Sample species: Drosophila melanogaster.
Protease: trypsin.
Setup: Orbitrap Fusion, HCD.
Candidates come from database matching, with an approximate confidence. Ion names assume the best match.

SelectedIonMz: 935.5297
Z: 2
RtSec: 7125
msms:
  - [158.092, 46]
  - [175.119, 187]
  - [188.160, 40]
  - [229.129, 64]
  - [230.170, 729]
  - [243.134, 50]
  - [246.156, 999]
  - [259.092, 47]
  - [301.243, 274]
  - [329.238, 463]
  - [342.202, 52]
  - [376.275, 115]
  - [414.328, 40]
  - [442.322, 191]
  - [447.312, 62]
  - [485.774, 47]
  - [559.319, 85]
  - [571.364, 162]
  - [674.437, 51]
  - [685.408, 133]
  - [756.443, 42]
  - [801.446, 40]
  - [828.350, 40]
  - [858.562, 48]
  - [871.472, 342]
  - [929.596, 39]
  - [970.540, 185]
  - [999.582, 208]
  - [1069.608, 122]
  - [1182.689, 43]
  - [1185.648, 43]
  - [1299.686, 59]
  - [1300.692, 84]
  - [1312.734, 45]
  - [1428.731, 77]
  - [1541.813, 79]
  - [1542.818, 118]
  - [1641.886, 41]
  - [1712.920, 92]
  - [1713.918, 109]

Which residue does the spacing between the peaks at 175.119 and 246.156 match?
Taking the difference yields 71.037, in agreement with alanine (A), residue mass 71.037.

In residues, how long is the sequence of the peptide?
A total of 15 residues.

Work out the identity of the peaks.
175.119 (y1), 246.156 (y2), 559.319 (y5), 801.446 (y7), 999.582 (y9), 1185.648 (y11), 1299.686 (y12), 1428.731 (y13), 1541.813 (y14), 329.238 (b1), 442.322 (b2), 571.364 (b3), 685.408 (b4), 756.443 (b5), 871.472 (b6), 970.540 (b7), 1069.608 (b8), 1182.689 (b9), 158.092 (y1-NH3), 229.129 (y2-NH3), 301.243 (a1), 414.328 (a2), 243.134 (internal-IE), 342.202 (internal-VLE), 230.170 (whole tag), 1300.692 (y12 iso1), 1542.818 (y14 iso1)

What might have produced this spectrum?
(tmt)-VIENADVVLEVVDAR (99%)

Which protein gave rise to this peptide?
Guanine nucleotide-binding protein-like 3 homolog (Ns1, Q8MT06), residues 147 to 161.

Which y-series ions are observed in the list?
y1, y2, y5, y7, y9, y11, y12, y13 and y14.

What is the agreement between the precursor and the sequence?
By calculation the m/z is 935.5278, which means an error of +2.0 ppm.